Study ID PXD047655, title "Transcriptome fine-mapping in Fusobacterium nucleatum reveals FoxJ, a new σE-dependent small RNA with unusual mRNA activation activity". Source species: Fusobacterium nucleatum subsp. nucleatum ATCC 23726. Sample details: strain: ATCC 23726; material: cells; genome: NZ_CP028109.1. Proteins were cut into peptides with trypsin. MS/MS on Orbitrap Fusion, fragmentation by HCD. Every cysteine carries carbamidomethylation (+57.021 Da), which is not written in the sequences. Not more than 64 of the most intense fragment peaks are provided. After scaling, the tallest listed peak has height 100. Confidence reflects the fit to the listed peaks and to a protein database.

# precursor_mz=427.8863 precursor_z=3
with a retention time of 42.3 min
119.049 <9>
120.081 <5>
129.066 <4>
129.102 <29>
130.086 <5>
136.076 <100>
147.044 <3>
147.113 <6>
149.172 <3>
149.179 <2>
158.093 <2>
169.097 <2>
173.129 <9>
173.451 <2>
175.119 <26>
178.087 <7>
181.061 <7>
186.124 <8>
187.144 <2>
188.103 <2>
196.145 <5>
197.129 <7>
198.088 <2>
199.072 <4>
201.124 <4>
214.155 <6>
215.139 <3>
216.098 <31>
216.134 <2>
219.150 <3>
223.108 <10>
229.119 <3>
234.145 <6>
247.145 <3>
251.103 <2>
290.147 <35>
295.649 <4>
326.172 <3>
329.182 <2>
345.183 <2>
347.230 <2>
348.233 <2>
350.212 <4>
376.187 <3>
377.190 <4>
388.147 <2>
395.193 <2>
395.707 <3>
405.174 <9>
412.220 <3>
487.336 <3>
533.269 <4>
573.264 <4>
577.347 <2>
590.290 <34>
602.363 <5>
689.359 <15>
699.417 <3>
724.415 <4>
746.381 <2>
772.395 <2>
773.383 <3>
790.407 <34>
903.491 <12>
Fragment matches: 136.076 -> Imm-Y | 290.147 -> y2 | 590.290 -> y5 | 790.407 -> y7 | 216.098 -> internal SQ | 175.119 -> y1 | 689.359 -> y6 | 903.491 -> y8 | 223.108 -> a2 | 405.174 -> y3 | 173.129 -> internal TV-28 | 186.124 -> internal GK | 197.129 -> internal IT-18 | 533.269 -> y4 | 573.264 -> y5-17 | 201.124 -> internal TV | 295.649 -> y5^2+ | 395.707 -> y7^2+ | 215.139 -> internal IT | 773.383 -> y7-17 | 345.183 -> y6^2+ | 158.093 -> y1-17 | 198.088 -> internal SQ-18 | 251.103 -> b2 | 187.144 -> internal IT-28 | 329.182 -> internal SQI | 388.147 -> y3-17 | 772.395 -> y7-18 | 188.103 -> internal SQ-28
Rank 1: YSQITVGKDDR (confidence 99%)
Molecular formula: C54H88N16O20
Monoisotopic mass: 1280.6361 Da
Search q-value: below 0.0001
Measured neutral mass: 1280.637 Da
Residues whose order the peaks leave open: Y1-S2